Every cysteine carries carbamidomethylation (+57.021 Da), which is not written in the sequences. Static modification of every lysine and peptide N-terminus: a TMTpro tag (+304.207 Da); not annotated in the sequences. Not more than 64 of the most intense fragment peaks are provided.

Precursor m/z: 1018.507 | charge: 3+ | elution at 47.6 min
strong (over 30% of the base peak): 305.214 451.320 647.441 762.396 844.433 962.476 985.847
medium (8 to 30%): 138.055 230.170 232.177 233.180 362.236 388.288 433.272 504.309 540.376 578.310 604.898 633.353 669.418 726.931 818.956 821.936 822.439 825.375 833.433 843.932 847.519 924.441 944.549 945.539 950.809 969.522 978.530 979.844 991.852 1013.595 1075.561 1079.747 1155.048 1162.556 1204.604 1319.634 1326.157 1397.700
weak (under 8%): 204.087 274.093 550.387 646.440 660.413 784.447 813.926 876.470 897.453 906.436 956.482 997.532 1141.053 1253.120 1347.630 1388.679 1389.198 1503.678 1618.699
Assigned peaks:
- cleaved tag, 305.21
- b1, 362.24
- b2, 433.27
- y1, 451.32
- b3, 504.31
- y4^2+, 540.38
- y2, 550.39
- y5^2+, 604.90
- b4, 633.35
- y3, 647.44
- y6-H2O^2+, 660.41
- y6^2+, 669.42
- y7^2+, 726.93
- b5, 762.40
- y8^2+, 784.45
- y9-H3PO4^2+, 818.96
- b6, 833.43
- y10-H3PO4^2+, 876.47
- b7, 962.48
- precursor-H3PO4^3+, 985.85
- y12-H3PO4^2+, 997.53
- b8, 1075.56
- y4, 1079.75
- b16-H3PO4^2+, 1155.05
- b9, 1204.60
- b18-H3PO4^2+, 1253.12
- b10, 1319.63
- b12-H3PO4, 1503.68
- b13-H3PO4, 1618.70
Likeliest peptide: GAAEEAELEDS[Phospho]DDEEKPVK, probability 99%
Modified residues: phosphorylation on S11
Chemical formula: C108[13C]21H209N24[15N]6O51P
Explained intensity: 58%
Bond coverage: 18 of 18
From protein: Tuftelin-interacting protein 11 (TFIP11, Q9UBB9)
Species: Homo sapiens
Measured neutral mass: 3052.499 Da
Residues the ladder does not order: none

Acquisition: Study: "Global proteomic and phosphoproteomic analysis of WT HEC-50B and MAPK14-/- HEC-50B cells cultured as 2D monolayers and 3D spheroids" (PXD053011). The sample was obtained from Homo sapiens. Sample conditions: strain: HEC-50B; material: cells; time: 12 days culture; extract: phosphopeptides (Fe-NTA enrichment); mixed conditions: wild type and MAPK14 knockout, 2D monolayer and 3D spheroid; fraction: 4. Proteolysis was carried out with trypsin. Instrument used: Orbitrap Exploris 480. Fragmentation used: HCD.